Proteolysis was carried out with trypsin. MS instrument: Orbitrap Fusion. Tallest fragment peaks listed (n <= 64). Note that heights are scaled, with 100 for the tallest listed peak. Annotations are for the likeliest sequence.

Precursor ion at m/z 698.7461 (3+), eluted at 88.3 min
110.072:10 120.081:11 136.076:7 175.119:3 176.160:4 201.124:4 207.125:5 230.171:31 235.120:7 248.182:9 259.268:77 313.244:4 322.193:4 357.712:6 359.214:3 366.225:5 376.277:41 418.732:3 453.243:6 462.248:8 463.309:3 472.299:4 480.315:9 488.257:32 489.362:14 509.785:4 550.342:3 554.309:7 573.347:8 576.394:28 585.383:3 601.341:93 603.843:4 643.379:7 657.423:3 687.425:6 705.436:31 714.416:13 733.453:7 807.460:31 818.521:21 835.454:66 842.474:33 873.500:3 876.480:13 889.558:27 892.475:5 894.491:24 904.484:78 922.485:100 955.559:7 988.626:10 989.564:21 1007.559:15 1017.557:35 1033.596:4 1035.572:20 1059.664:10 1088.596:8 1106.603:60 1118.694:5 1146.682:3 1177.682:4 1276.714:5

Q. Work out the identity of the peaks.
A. {"110.072": "imm. H", "201.124": "int(SI)", "207.125": "int(PH-CO)", "230.171": "whole tag", "235.120": "int(PH)", "359.214": "b1", "376.277": "y1", "488.257": "b2", "489.362": "y2", "573.347": "a3", "576.394": "y3", "601.341": "b3", "687.425": "y4-H2O", "705.436": "y4", "807.460": "a5", "818.521": "y5", "835.454": "b5", "889.558": "y6", "894.491": "a6", "904.484": "b6-H2O", "922.485": "b6", "988.626": "y7", "1017.557": "b7-H2O", "1035.572": "b7", "1059.664": "y8", "1088.596": "b8-H2O", "1106.603": "b8", "1276.714": "b10"}

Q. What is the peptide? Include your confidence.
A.
#1 (tmt)-EEIPHSIAVAIESIK(tmt) (99%)

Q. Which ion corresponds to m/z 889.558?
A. Ion y6 is the peak at m/z 889.558: the last 6 residues (AIESIK), charge 1+.